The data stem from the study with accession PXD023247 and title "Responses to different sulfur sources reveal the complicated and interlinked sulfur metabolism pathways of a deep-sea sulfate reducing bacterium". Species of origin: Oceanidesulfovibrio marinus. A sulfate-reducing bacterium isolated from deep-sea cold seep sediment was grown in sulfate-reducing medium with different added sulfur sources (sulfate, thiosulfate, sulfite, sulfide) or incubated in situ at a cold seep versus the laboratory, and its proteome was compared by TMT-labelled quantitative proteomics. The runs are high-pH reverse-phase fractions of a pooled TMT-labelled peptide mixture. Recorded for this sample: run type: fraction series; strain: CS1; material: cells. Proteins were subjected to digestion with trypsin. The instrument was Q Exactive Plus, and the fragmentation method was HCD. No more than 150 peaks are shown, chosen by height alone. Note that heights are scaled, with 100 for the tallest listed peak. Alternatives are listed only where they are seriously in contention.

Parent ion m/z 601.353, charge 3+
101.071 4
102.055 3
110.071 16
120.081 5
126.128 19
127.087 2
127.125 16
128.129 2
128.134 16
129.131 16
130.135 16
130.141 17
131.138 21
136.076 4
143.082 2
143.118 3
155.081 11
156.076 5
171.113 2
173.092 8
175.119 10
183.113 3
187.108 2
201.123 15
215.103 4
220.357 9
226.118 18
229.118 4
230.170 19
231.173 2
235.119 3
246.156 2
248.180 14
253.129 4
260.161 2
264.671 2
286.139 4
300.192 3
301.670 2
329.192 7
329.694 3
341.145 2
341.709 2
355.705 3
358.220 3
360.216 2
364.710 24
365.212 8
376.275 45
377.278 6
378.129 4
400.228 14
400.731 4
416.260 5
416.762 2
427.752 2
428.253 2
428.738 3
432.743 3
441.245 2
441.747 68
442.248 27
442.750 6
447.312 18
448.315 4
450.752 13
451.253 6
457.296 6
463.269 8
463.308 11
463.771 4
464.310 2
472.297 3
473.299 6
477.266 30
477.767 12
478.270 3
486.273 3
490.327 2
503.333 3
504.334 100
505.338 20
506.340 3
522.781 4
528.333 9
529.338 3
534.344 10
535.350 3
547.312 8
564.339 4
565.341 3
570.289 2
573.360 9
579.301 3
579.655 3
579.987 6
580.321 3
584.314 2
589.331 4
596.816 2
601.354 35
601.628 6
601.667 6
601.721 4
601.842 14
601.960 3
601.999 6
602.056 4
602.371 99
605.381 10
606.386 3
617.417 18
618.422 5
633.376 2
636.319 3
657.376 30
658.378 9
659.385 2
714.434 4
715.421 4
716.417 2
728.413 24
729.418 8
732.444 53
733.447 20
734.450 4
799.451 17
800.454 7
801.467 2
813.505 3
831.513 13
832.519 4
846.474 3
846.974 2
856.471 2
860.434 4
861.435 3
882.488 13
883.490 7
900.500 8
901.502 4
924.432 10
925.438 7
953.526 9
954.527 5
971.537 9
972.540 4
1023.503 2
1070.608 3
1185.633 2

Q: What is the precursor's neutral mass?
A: (m/z − 1.00728) × 3 = 1801.037 Da.

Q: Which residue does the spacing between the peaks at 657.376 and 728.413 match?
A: Delta = 71.037; match: alanine (A) (residue mass 71.037).

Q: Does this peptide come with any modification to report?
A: Yes, it carries a TMT 6/10/11-plex tag on the N-terminus, deamidation on N10 and a TMT 6/10/11-plex tag on K14.

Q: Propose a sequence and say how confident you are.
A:
1. [+229.1629]-QVAEAATAVN[+0.9840]LGAK[+229.1629] (confidence 99%)

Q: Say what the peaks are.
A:
- y3, 504.33
- y5, 732.44
- y1, 376.28
- precursor 3+, 601.35
- b4, 657.38
- b5, 728.41
- reporter, 131.14
- y5 isotope, 733.45
- y3 isotope, 505.34
- reporter, 126.13
- intact tag, 230.17
- y2, 447.31
- y4, 617.42
- reporter, 130.14
- b6, 799.45
- reporter, 127.13
- reporter, 129.13
- reporter, 128.13
- reporter, 130.14
- internal-N[+0.9840]L-CO, 201.12
- b7-H2O, 882.49
- y6, 831.51
- internal-AT-H2O, 155.08
- b8-H2O, 953.53
- b8, 971.54
- b4 isotope, 658.38
- b3, 528.33
- b5 isotope, 729.42
- b7, 900.50
- internal-AT, 173.09
- b7-H2O isotope, 883.49
- b6 isotope, 800.45
- y1 isotope, 377.28
- b2, 457.30
- y6 2+, 416.26
- b8-H2O isotope, 954.53
- y4 isotope, 618.42
- b8 isotope, 972.54
- y5 2nd isotope, 734.45
- Q immonium, 101.07
- y2 isotope, 448.32
- y5-NH3, 715.42
- y10-H2O 2+, 564.34
- internal-N[+0.9840]L, 229.12
- b7 isotope, 901.50
- y6 isotope, 832.52
- internal-VN[+0.9840], 215.10
- internal-AVN[+0.9840], 286.14
- internal-VA-CO, 143.12
- E immonium, 102.06
- b9, 1070.61
- y3 2nd isotope, 506.34
- b3 isotope, 529.34
- reporter, 128.13
- internal-VA, 171.11
- b10, 1185.63
- b4 2nd isotope, 659.39
- intact tag isotope, 231.17
- y6 2+ isotope, 416.76
- internal-VN[+0.9840]-CO, 187.11
- internal-AA, 143.08

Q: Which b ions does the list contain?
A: b2, b3, b4, b5, b6, b7, b8, b9 and b10.

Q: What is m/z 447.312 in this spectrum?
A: The annotation at m/z 447.312 is y2, which stands for the last 2 residues (AK), charge 1+.

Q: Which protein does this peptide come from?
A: Pyridine nucleotide-disulfide oxidoreductase (E8L03_03750, A0ABX6NCM5), residues 412 to 425 (other genes whose proteins hold it: 1).